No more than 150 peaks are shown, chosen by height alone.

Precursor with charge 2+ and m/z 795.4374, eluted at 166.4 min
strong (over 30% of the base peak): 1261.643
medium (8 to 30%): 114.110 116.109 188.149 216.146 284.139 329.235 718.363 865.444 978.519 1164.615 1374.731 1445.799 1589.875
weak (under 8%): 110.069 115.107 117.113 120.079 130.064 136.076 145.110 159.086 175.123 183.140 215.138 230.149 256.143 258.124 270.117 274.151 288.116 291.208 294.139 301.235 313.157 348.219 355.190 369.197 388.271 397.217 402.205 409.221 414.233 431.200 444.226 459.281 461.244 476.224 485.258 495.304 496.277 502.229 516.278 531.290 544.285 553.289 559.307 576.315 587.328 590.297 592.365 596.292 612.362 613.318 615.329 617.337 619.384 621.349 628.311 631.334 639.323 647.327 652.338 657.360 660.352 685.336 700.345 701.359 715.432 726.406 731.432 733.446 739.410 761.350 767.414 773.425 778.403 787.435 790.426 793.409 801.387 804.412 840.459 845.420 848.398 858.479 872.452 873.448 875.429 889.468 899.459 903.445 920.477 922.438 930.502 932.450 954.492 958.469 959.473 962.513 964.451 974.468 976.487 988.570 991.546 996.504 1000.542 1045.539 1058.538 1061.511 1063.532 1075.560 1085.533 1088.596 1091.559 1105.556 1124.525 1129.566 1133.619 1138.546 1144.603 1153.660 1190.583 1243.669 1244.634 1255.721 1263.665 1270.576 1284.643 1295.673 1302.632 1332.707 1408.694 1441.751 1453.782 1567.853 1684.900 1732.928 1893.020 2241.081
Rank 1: [+144.1021]-AIPWIFAWAQSR
ID confidence: near certain
Modifications: an iTRAQ 4-plex tag on the N-terminus
Chemical formula: C75[13C]3H112N19[15N]O16
Theoretical neutral mass: 1588.8636 Da
Intensity explained: 50%
Backbone bonds with an ion: 8 of 11
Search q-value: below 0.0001
Source protein: Phosphoenolpyruvate carboxylase (ppc, A0A2W1K3S2)
Residues: 758-769
Matched peaks: 1261.643 = y10, 216.146 = b1, 865.444 = y7, 978.519 = y8, 329.235 = b2, 1164.615 = y9, 284.139 = int(PW), 1589.875 = prec, 1374.731 = y11, 114.110 = tag reporter, 718.363 = y6, 116.109 = tag reporter, 188.149 = a1, 117.113 = tag reporter, 145.110 = tag ion, 256.143 = int(PW-CO), 301.235 = a2, 647.327 = y5, 115.107 = tag reporter, 461.244 = y4, 615.329 = int(PWIFA), 120.079 = imm F, 1244.634 = y10-NH3, 700.345 = y6-H2O, 612.362 = b4, 631.334 = y10 2+, 258.124 = int(AW), 848.398 = y7-NH3, 444.226 = y4-NH3

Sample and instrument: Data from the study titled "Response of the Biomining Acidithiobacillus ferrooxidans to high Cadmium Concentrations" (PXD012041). Sample source (organism): Acidithiobacillus ferrooxidans ATCC 53993. The protease here was trypsin. Measured on TripleTOF 5600.